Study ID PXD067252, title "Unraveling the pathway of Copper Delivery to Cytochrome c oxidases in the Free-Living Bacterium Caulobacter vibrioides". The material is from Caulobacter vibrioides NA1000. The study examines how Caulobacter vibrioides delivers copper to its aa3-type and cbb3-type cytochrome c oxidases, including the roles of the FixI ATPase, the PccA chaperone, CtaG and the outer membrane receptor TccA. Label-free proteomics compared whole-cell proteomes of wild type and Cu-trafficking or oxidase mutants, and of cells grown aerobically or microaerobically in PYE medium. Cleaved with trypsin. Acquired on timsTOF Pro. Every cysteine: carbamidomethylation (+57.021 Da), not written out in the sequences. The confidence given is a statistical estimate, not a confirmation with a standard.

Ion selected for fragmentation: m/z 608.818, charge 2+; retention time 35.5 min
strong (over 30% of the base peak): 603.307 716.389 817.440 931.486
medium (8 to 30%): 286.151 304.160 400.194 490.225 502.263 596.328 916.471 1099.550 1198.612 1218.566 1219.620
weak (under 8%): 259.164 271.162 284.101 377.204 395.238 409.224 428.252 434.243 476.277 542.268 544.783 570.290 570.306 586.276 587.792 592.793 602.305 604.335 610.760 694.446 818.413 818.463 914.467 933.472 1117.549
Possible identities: {"VWNTLLADER": "near certain, 99%"}
Modifications: none
Calculated mass: 1215.6248 Da
Share of listed intensity explained: 67%
Protein: aminomethyltransferase (gcvT, A0A0H3CD57)
Protein positions: 214-223
Identified fragments:
286.151  b2
304.160  y2
400.194  b3
409.224  y7^2
490.225  y4
586.276  y5-17
596.328  b5-18
603.307  y5
716.389  y6
817.440  y7
914.467  y8-17
931.486  y8
1099.550  y9-18
1117.549  y9